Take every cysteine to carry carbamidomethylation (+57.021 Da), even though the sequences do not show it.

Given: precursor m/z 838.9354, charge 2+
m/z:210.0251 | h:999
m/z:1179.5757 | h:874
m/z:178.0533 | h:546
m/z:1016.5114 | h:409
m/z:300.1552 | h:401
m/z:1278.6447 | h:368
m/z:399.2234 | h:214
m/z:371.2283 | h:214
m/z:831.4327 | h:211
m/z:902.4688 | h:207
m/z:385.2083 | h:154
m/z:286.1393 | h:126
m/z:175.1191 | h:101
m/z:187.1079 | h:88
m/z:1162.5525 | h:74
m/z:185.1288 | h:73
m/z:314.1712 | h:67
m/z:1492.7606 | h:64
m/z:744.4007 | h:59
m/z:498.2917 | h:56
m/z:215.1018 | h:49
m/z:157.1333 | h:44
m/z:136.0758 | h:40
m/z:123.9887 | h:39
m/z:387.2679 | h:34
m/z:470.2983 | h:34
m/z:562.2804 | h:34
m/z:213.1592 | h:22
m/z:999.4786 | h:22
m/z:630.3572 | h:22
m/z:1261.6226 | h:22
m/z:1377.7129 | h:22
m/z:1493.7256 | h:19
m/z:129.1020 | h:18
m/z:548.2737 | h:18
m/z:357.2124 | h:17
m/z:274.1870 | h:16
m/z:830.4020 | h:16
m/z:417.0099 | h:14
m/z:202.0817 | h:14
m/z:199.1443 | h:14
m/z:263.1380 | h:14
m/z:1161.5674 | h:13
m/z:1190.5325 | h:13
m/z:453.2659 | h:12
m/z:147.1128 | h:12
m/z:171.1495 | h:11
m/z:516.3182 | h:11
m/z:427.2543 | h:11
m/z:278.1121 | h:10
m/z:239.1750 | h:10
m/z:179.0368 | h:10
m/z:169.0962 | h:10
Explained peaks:
1179.5757 y10
1016.5114 y9
300.1552 b3
1278.6447 y11
399.2234 b4
371.2283 a4
831.4327 y7
902.4688 y8
385.2083 internal-ADVV
286.1393 internal-ADV
175.1191 y1
187.1079 internal-DV-CO
1162.5525 y10-NH3
185.1288 b2
314.1712 internal-DVV
744.4007 y6
498.2917 b5
215.1018 internal-DV
157.1333 a2
136.0758 Y immonium
387.2679 y3
470.2983 a5
213.1592 internal-LV
999.4786 y9-NH3
630.3572 y5
1261.6226 y11-NH3
1377.7129 y12
274.1870 y2
202.0817 internal-SN
199.1443 internal-VV
263.1380 internal-VY
171.1495 internal-VV-CO
516.3182 y4
278.1121 internal-YN
Interpretation: IADVVYNASNNELVR - confident, 99%
Molecular formula: C72H117N21O25
Calculated mass: 1675.8529 Da
Precursor mass error: +2.0 ppm
Matched intensity: 69%
From protein: Small ribosomal subunit protein eS8 (RpS8, Q8MLY8)
Organism: Drosophila melanogaster
Measured neutral mass: 1675.856 Da

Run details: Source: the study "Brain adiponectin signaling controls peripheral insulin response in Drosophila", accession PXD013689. This one is from Drosophila melanogaster. Experimental condition: material: whole larvae lysate; extract: anti-Myc immunoprecipitation. Digestion: trypsin. Data acquired on Q Exactive.